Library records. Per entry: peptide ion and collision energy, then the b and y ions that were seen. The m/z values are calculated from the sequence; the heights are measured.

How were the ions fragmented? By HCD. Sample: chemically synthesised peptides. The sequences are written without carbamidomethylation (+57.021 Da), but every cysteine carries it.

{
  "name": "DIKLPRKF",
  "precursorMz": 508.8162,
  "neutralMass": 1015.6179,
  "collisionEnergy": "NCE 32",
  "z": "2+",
  "peaks": [
  {"mz": 788.514, "intensity": 45, "label": "y6"},
  {"mz": 660.419, "intensity": 71, "label": "y5"},
  {"mz": 547.335, "intensity": 100, "label": "y4"},
  {"mz": 470.297, "intensity": 16, "label": "b4"},
  {"mz": 451.303, "intensity": 37, "label": "y7²⁺"},
  {"mz": 450.282, "intensity": 2, "label": "y3"},
  {"mz": 426.277, "intensity": 7, "label": "b7²⁺"},
  {"mz": 394.761, "intensity": 59, "label": "y6²⁺"},
  {"mz": 357.213, "intensity": 5, "label": "b3"},
  {"mz": 330.713, "intensity": 1, "label": "y5²⁺"},
  {"mz": 294.181, "intensity": 4, "label": "y2"},
  {"mz": 229.118, "intensity": 8, "label": "b2"},
  {"mz": 166.086, "intensity": 24, "label": "y1"}
]
}

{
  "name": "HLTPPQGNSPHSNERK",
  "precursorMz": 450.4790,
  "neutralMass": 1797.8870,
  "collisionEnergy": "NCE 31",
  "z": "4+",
  "peaks": [
  {"mz": 1125.540, "intensity": 2, "label": "y10"},
  {"mz": 954.475, "intensity": 5, "label": "y8"},
  {"mz": 867.443, "intensity": 24, "label": "y7"},
  {"mz": 770.390, "intensity": 14, "label": "y6"},
  {"mz": 675.829, "intensity": 16, "label": "y12²⁺"},
  {"mz": 633.331, "intensity": 32, "label": "y5"},
  {"mz": 627.303, "intensity": 13, "label": "y11²⁺"},
  {"mz": 563.273, "intensity": 96, "label": "y10²⁺"},
  {"mz": 546.303, "intensity": 12, "label": "b5"},
  {"mz": 534.763, "intensity": 9, "label": "y9²⁺"},
  {"mz": 483.239, "intensity": 3, "label": "y13³⁺"},
  {"mz": 477.741, "intensity": 13, "label": "y8²⁺"},
  {"mz": 450.888, "intensity": 2, "label": "y12³⁺"},
  {"mz": 449.251, "intensity": 42, "label": "b4"},
  {"mz": 434.225, "intensity": 42, "label": "y7²⁺"},
  {"mz": 432.257, "intensity": 2, "label": "y3"},
  {"mz": 385.699, "intensity": 21, "label": "y6²⁺"},
  {"mz": 352.198, "intensity": 100, "label": "b3"},
  {"mz": 303.214, "intensity": 8, "label": "y2"},
  {"mz": 273.655, "intensity": 7, "label": "b5²⁺"},
  {"mz": 251.150, "intensity": 32, "label": "b2"},
  {"mz": 225.129, "intensity": 3, "label": "b4²⁺"},
  {"mz": 147.113, "intensity": 1, "label": "y1"}
]
}

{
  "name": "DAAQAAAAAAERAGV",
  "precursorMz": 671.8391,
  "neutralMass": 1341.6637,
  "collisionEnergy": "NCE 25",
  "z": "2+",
  "peaks": [
  {"mz": 1168.571, "intensity": 3, "label": "b13"},
  {"mz": 1156.607, "intensity": 2, "label": "y13"},
  {"mz": 1097.533, "intensity": 7, "label": "b12"},
  {"mz": 1085.570, "intensity": 9, "label": "y12"},
  {"mz": 957.511, "intensity": 67, "label": "y11"},
  {"mz": 941.432, "intensity": 2, "label": "b11"},
  {"mz": 886.474, "intensity": 95, "label": "y10"},
  {"mz": 815.437, "intensity": 100, "label": "y9"},
  {"mz": 812.390, "intensity": 7, "label": "b10"},
  {"mz": 744.400, "intensity": 98, "label": "y8"},
  {"mz": 741.353, "intensity": 20, "label": "b9"},
  {"mz": 673.363, "intensity": 86, "label": "y7"},
  {"mz": 670.315, "intensity": 33, "label": "b8"},
  {"mz": 613.300, "intensity": 7, "label": "b14²⁺"},
  {"mz": 602.326, "intensity": 60, "label": "y6"},
  {"mz": 599.278, "intensity": 42, "label": "b7"},
  {"mz": 584.789, "intensity": 6, "label": "b13²⁺"},
  {"mz": 578.807, "intensity": 9, "label": "y13²⁺"},
  {"mz": 549.270, "intensity": 11, "label": "b12²⁺"},
  {"mz": 543.289, "intensity": 16, "label": "y12²⁺"},
  {"mz": 531.289, "intensity": 27, "label": "y5"},
  {"mz": 528.241, "intensity": 47, "label": "b6"},
  {"mz": 457.204, "intensity": 59, "label": "b5"},
  {"mz": 402.246, "intensity": 18, "label": "y4"},
  {"mz": 386.167, "intensity": 38, "label": "b4"},
  {"mz": 258.108, "intensity": 34, "label": "b3"},
  {"mz": 246.145, "intensity": 7, "label": "y3"},
  {"mz": 187.071, "intensity": 23, "label": "b2"},
  {"mz": 175.108, "intensity": 4, "label": "y2"},
  {"mz": 118.086, "intensity": 2, "label": "y1"}
]
}

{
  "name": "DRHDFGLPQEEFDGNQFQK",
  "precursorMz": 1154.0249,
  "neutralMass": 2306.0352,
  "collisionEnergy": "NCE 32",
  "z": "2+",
  "peaks": [
  {"mz": 1885.810, "intensity": 4, "label": "b16"},
  {"mz": 1783.829, "intensity": 4, "label": "y15"},
  {"mz": 1757.751, "intensity": 7, "label": "b15"},
  {"mz": 1586.687, "intensity": 27, "label": "b13"},
  {"mz": 1471.660, "intensity": 8, "label": "b12"},
  {"mz": 1466.655, "intensity": 24, "label": "y12"},
  {"mz": 1324.592, "intensity": 14, "label": "b11"},
  {"mz": 1195.549, "intensity": 13, "label": "b10"},
  {"mz": 1112.501, "intensity": 6, "label": "y9"},
  {"mz": 1096.511, "intensity": 10, "label": "y18²⁺"},
  {"mz": 1080.972, "intensity": 3, "label": "b18²⁺"},
  {"mz": 1066.506, "intensity": 11, "label": "b9"},
  {"mz": 1016.943, "intensity": 5, "label": "b17²⁺"},
  {"mz": 983.458, "intensity": 6, "label": "y8"},
  {"mz": 943.409, "intensity": 13, "label": "b16²⁺"},
  {"mz": 879.379, "intensity": 8, "label": "b15²⁺"},
  {"mz": 841.395, "intensity": 100, "label": "b7"},
  {"mz": 836.390, "intensity": 8, "label": "y7"},
  {"mz": 736.334, "intensity": 4, "label": "b12²⁺"},
  {"mz": 728.311, "intensity": 13, "label": "b6"},
  {"mz": 721.363, "intensity": 34, "label": "y6"},
  {"mz": 671.290, "intensity": 15, "label": "b5"},
  {"mz": 664.341, "intensity": 3, "label": "y5"},
  {"mz": 662.799, "intensity": 8, "label": "b11²⁺"},
  {"mz": 550.298, "intensity": 7, "label": "y4"},
  {"mz": 524.221, "intensity": 39, "label": "b4"},
  {"mz": 422.240, "intensity": 15, "label": "y3"},
  {"mz": 409.194, "intensity": 8, "label": "b3"},
  {"mz": 275.171, "intensity": 12, "label": "y2"},
  {"mz": 272.135, "intensity": 13, "label": "b2"}
]
}